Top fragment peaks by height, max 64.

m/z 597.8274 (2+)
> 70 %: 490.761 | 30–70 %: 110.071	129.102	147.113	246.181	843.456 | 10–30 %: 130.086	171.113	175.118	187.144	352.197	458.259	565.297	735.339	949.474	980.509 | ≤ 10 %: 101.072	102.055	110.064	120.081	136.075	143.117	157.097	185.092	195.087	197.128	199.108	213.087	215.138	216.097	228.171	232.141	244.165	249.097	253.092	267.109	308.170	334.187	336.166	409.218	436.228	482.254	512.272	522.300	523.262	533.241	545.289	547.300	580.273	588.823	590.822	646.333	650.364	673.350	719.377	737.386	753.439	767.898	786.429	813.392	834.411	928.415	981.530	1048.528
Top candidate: TLHGLQSPDVK
Reliability: 99%
Modifications: none
Formula: C52H87N15O17
Monoisotopic mass: 1193.6404 Da
Precursor mass error: -0.2 ppm
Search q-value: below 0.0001
Labelled peaks: y9^2 (490.761), H immonium (110.071), y2 (246.181), y8 (843.456), y1-18 (129.102), y1 (147.113), b3 (352.197), a2 (187.144), y1-17 (130.086), b9 (949.474), y9 (980.509), y4 (458.259), int GL (171.113), int HG (195.087), b7-18 (719.377), y5 (545.289), b5 (522.300), b3-18 (334.187), y10^2 (547.300), int GL-28 (143.117), b7 (737.386), b4 (409.218), y7 (786.429), y6 (673.350), int PD (213.087), int HGLQ (436.228), b6 (650.364), b10 (1048.528), int SP (185.092), y2-18 (228.171), Q immonium (101.072), b2 (215.138), int SP-28 (157.097), b2-18 (197.128), int LHG (308.170), prec-18^2 (588.823), y9-17^2 (482.254), int QS (216.097)

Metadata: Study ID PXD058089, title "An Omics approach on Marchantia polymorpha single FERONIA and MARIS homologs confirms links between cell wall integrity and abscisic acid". Source organism: Marchantia polymorpha. The sample: run type: fraction series; material: thallus with rhizoids; pooled conditions: Tak-1, Tak-2, Mpfer-1, Mpmri-1; extract: strong cation exchange fractionation; fraction: SCX fraction 8. Enzymatic digestion was performed using trypsin. Measured on Q Exactive Plus (HCD).